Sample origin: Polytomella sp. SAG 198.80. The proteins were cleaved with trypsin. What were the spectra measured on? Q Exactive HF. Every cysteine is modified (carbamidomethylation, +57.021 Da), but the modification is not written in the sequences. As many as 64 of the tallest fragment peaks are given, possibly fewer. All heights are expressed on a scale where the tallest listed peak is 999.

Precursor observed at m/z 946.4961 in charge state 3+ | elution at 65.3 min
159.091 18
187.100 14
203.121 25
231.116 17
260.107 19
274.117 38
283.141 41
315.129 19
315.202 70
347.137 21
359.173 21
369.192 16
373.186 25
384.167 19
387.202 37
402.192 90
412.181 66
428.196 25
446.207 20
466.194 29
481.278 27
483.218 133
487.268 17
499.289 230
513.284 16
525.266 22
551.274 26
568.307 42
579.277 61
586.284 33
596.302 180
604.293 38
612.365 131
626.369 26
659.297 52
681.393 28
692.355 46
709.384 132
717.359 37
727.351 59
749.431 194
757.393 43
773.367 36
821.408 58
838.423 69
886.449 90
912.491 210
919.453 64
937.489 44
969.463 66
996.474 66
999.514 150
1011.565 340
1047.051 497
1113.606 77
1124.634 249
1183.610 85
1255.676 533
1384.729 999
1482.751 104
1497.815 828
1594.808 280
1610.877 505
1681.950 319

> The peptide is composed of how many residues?
The peptide has 25 residues.

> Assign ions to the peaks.
159.091 is Imm-W, 203.121 is a2, 231.116 is b2, 260.107 is int. MQ, 274.117 is int. SW, 283.141 is int. PAN, 315.129 is int. ANE, 315.202 is y3, 347.137 is int. MQS, 359.173 is b3, 369.192 is int. SWL-H2O, 387.202 is int. SWL, 412.181 is int. PANE, 428.196 is b4-H2O, 446.207 is b4, 481.278 is y5-H2O, 483.218 is int. PANEA, 499.289 is y5, 513.284 is int. IVYH, 596.302 is int. PANEAL, 612.365 is y6, 727.351 is b6-H2O, 749.431 is y7, 912.491 is y8, 1011.565 is y9, 1047.051 is y19++, 1124.634 is y10, 1255.676 is y11, 1384.729 is y12, 1497.815 is y13, 1610.877 is y14, 1681.950 is y15

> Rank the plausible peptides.
VMQSWLPANEALLEMIVYHLPSPAK 0.99

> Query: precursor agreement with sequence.
Error +0.3 ppm vs. calculated m/z 946.4958.

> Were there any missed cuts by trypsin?
No missed sites.

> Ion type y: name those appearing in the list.
y3, y5, y6, y7, y8, y9, y10, y11, y12, y13, y14, y15 and y19.